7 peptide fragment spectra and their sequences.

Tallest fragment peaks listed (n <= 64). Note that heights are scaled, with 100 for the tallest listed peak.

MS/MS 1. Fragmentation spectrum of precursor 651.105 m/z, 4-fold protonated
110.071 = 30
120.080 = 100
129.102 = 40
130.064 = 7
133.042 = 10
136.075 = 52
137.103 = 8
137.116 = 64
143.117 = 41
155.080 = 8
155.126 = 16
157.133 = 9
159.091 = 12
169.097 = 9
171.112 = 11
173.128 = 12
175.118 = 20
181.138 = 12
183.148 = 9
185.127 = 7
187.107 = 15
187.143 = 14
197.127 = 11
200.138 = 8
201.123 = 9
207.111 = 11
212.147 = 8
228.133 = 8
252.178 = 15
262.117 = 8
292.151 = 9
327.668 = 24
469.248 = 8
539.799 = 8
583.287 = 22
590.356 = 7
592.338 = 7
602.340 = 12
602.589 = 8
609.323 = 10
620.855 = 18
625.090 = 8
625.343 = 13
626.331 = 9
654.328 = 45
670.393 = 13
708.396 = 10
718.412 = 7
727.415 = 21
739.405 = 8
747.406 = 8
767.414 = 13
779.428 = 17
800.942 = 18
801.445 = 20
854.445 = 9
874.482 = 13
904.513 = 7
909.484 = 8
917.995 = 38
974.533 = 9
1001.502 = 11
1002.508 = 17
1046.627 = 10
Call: RPSQNAISFFNVGHSKLQSLSKR
Confidence: 0.99
Explained peaks: 110.07 (imm(H)), 120.08 (imm(F)), 157.13 (int. AI-CO), 173.13 (int. IS-CO), 175.12 (y1), 185.13 (int. AI), 201.12 (int. IS), 262.12 (int. FN), 292.15 (b5^2), 327.67 (b6^2), 469.25 (b4), 583.29 (b5), 590.36 (y5), 592.34 (y10^2), 620.86 (y11^2), 626.33 (a6), 654.33 (b6), 670.39 (y12^2), 718.41 (y6), 727.42 (y13^2), 767.41 (b7), 800.94 (y14^2), 801.45 (y14^2+i), 854.45 (b8), 874.48 (y15^2), 909.48 (y16-NH3^2), 918.00 (y16^2), 974.53 (y17^2), 1001.50 (b9), 1046.63 (y9)

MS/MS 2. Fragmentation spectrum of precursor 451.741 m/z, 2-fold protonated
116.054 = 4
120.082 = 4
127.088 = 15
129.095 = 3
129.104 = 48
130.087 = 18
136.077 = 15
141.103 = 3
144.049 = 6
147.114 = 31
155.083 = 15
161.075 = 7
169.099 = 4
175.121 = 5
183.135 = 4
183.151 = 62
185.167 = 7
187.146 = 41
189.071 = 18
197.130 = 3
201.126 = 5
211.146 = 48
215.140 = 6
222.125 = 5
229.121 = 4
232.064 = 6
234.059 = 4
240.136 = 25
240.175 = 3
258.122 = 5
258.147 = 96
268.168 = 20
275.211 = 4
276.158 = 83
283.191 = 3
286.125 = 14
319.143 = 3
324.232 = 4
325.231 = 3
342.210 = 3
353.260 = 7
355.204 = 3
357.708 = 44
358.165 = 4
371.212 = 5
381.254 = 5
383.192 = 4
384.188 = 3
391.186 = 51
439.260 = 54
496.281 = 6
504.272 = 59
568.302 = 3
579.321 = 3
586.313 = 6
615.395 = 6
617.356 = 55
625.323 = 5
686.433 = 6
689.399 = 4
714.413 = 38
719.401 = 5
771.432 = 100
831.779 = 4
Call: MGPLIDEK
Confidence: 0.99
Explained peaks: 127.09 (int. GP-CO), 129.10 (y1-H2O), 130.09 (y1-NH3), 147.11 (y1), 155.08 (int. GP), 161.08 (a2), 183.15 (int. PL-CO), 189.07 (b2), 201.13 (int. ID-CO), 211.15 (int. PL), 229.12 (int. ID), 258.15 (y2-H2O), 268.17 (int. GPL), 276.16 (y2), 286.13 (b3), 324.23 (int. PLI), 357.71 (y6^2), 358.17 (int. IDE), 381.25 (int. GPLI), 391.19 (y3), 439.26 (int. PLID), 504.27 (y4), 568.30 (int. PLIDE), 617.36 (y5), 714.41 (y6), 771.43 (y7)

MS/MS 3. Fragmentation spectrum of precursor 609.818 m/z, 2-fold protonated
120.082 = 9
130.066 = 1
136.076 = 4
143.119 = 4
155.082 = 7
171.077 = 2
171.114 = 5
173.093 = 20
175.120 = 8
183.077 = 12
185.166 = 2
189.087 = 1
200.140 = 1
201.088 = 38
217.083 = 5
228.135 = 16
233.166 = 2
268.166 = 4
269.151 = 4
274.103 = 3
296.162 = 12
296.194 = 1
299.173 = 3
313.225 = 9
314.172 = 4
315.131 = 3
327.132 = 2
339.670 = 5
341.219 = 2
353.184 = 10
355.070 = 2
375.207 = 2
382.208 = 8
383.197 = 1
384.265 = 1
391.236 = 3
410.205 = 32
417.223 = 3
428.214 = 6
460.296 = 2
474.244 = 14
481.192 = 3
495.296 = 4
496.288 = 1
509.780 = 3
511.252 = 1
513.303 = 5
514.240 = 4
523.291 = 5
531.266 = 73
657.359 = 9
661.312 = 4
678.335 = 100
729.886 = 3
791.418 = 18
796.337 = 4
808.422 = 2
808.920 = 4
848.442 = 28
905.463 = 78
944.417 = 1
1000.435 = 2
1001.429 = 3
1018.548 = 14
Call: EALGGLFGGGGQR
Confidence: 0.99
Explained peaks: 120.08 (imm(F)), 143.12 (int. LG-CO), 171.11 (int. LG), 173.09 (a2), 175.12 (y1), 183.08 (b2-H2O), 201.09 (b2), 228.14 (int. LGG), 296.16 (b3-H2O), 299.17 (int. ALGG), 314.17 (b3), 339.67 (y7^2), 341.22 (int. LGGL), 353.18 (b4-H2O), 375.21 (int. GGLF), 410.21 (b5-H2O), 417.22 (y4), 428.21 (b5), 474.24 (y5), 509.78 (y11^2), 514.24 (y6-NH3), 523.29 (b6-H2O), 531.27 (y6), 661.31 (y7-NH3), 678.34 (y7), 791.42 (y8), 848.44 (y9), 905.46 (y10), 1018.55 (y11)

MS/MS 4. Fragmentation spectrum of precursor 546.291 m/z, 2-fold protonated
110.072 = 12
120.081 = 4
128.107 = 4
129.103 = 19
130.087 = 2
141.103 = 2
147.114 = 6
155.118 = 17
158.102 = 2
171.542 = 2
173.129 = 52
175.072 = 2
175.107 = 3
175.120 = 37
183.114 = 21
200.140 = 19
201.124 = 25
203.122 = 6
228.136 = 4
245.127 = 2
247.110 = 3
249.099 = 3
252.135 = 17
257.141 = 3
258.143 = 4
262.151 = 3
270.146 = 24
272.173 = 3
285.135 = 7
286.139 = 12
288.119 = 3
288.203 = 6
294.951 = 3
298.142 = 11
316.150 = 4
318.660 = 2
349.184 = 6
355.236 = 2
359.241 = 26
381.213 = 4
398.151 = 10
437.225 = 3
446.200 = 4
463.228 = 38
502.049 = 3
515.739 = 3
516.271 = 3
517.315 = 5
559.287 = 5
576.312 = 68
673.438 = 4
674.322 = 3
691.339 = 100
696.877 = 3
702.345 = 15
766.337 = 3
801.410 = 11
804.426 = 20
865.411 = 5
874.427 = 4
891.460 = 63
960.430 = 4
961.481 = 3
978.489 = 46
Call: ISSIDINSSR
Confidence: 0.99
Explained peaks: 173.13 (a2), 175.07 (int. SS), 175.12 (y1), 183.11 (b2-H2O), 200.14 (int. IN-CO), 201.12 (b2), 228.14 (int. IN), 245.13 (y2-NH3), 262.15 (y2), 270.15 (b3-H2O), 298.14 (int. SID-H2O), 316.15 (int. SID), 349.18 (y3), 437.23 (y8-H2O^2), 446.20 (y4-NH3), 463.23 (y4), 516.27 (b5), 559.29 (y5-NH3), 576.31 (y5), 691.34 (y6), 804.43 (y7), 874.43 (y8-NH3), 891.46 (y8), 978.49 (y9)

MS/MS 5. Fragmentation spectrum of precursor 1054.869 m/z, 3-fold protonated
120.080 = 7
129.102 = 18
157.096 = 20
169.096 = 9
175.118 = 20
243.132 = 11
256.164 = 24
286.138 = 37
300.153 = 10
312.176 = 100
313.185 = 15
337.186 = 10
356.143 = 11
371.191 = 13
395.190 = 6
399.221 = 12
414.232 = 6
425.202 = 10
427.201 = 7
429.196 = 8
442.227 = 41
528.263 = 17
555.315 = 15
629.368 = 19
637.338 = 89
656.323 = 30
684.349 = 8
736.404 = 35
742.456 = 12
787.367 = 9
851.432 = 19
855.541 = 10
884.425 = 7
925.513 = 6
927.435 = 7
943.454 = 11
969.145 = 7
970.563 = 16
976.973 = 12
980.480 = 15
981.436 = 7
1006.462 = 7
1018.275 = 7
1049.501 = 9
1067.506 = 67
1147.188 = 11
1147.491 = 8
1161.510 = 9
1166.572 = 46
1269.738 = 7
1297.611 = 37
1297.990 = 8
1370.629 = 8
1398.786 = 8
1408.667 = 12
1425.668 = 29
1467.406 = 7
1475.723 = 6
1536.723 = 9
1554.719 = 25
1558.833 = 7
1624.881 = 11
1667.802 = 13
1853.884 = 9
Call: TEAARDAILRIVGELEQMVSEDVPLDHR
Confidence: 0.90
Explained peaks: 129.10 (int. VG-CO), 157.10 (int. VG), 175.12 (y1), 243.13 (int. EL), 286.14 (int. VGE), 300.15 (int. DAI), 312.18 (y2), 371.19 (int. LEQ), 399.22 (int. IVGE), 427.20 (y3), 429.20 (int. GELE), 637.34 (y5), 736.40 (y6), 851.43 (y7), 927.44 (y16^2), 976.97 (y17^2), 980.48 (y8), 1049.50 (y9-H2O), 1067.51 (y9), 1166.57 (y10), 1297.61 (y11), 1425.67 (y12), 1536.72 (y13-H2O), 1554.72 (y13), 1667.80 (y14), 1853.88 (y16)

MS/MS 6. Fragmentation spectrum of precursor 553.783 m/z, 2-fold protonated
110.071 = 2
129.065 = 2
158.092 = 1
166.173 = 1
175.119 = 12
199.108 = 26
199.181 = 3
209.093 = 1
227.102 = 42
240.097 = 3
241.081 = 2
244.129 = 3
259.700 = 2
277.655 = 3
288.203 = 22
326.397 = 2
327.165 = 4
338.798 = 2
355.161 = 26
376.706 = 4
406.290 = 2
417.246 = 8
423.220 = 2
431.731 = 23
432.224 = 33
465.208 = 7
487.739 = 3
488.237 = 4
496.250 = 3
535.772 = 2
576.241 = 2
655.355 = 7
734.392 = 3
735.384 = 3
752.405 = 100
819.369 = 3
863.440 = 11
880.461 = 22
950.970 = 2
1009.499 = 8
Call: PEQPTHEIR
Confidence: 0.99
Explained peaks: 110.07 (imm(H)), 158.09 (y1-NH3), 175.12 (y1), 199.11 (a2), 209.09 (b2-H2O), 227.10 (b2), 277.66 (y4^2), 288.20 (y2), 327.17 (a3), 355.16 (b3), 376.71 (y6^2), 417.25 (y3), 431.73 (y7-H2O^2), 432.22 (y7-NH3^2), 465.21 (int. PTHE), 496.25 (y8-H2O^2), 655.36 (y5), 734.39 (y6-H2O), 735.38 (y6-NH3), 752.41 (y6), 819.37 (b7), 863.44 (y7-NH3), 880.46 (y7), 1009.50 (y8)

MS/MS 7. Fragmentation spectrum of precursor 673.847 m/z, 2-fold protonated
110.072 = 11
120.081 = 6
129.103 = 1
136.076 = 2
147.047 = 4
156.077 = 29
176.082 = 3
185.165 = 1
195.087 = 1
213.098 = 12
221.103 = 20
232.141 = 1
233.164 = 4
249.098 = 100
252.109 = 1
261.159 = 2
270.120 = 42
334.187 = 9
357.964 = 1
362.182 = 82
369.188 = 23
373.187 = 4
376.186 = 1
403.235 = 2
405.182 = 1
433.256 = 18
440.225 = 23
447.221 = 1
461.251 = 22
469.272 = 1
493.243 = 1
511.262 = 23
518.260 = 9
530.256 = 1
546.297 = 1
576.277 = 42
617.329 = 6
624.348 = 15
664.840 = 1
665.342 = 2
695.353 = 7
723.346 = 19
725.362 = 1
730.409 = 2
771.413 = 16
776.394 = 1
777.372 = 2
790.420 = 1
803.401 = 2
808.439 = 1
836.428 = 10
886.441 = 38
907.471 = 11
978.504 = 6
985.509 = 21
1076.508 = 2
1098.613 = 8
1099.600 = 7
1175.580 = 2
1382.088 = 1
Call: (pyro)-QHLVDFLAAVGGH
Confidence: 0.99
Explained peaks: 110.07 (imm(H)), 120.08 (imm(F)), 156.08 (y1), 195.09 (y2-H2O), 213.10 (y2), 221.10 (a2), 233.16 (int. FL-CO), 249.10 (b2), 252.11 (y3-H2O), 261.16 (int. FL), 270.12 (y3), 334.19 (a3), 362.18 (b3), 369.19 (y4), 376.19 (int. DFL), 403.24 (int. FLAA), 433.26 (a4), 440.23 (y5), 447.22 (int. DFLA), 461.25 (b4), 511.26 (y6), 576.28 (b5), 624.35 (y7), 664.84 (precursor-H2O^2), 665.34 (precursor-H2O^2+i), 695.35 (a6), 723.35 (b6), 771.41 (y8), 808.44 (a7), 836.43 (b7), 886.44 (y9), 907.47 (b8), 978.50 (b9), 985.51 (y10)

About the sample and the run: The sample originates from Homo sapiens. Precursor fragmentation: HCD.